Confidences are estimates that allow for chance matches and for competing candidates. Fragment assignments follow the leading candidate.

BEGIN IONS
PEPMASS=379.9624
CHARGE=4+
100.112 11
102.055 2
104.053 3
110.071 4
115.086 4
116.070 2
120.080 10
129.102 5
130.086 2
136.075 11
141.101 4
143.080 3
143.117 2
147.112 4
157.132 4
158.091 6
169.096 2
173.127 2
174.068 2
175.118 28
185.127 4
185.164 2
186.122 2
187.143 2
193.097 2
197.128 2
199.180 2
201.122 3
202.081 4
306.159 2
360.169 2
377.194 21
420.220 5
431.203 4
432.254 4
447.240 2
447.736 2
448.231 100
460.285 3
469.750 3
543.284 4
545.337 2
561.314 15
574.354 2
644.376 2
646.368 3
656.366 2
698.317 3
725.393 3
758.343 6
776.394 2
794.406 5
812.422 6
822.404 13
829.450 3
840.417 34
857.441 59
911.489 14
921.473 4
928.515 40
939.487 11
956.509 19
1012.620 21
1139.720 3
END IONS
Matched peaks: 102.06 is imm. E; 104.05 is imm. M; 115.09 is internal-AA-CO; 143.08 is internal-AA; 157.13 is internal-LA-CO; 158.09 is y1-NH3; 173.13 is internal-LS-CO; 175.12 is y1; 185.13 is internal-LA; 201.12 is internal-LS; 202.08 is internal-SN; 306.16 is y2; 360.17 is y3-NH3; 377.19 is y3; 420.22 is b7-H2O²⁺; 431.20 is y4-NH3; 448.23 is y4; 469.75 is b8-H2O²⁺; 543.28 is b4; 561.31 is y5; 656.37 is b5; 725.39 is b6-H2O; 829.45 is a7; 840.42 is b7-NH3; 857.44 is b7; 928.52 is a8; 939.49 is b8-NH3; 956.51 is b8
Rank 1: KREELSNVLAAMR
Conf.: 0.99
Modified residues: none; Formula: C63H113N21O20S; Theoretical neutral mass: 1515.8191 Da; Explained intensity: 69%; Protein match: Large ribosomal subunit protein eL36 (RPL36, Q9Y3U8)

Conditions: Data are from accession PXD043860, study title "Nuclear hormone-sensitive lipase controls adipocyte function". In terms of species, the sample is from Homo sapiens. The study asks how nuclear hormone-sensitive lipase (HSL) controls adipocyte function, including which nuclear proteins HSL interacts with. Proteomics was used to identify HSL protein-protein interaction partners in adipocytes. Peptides were generated by digestion with trypsin. The instrument in this experiment was Q Exactive. Fragments with a clear isotope pattern were recalculated as singly charged ions.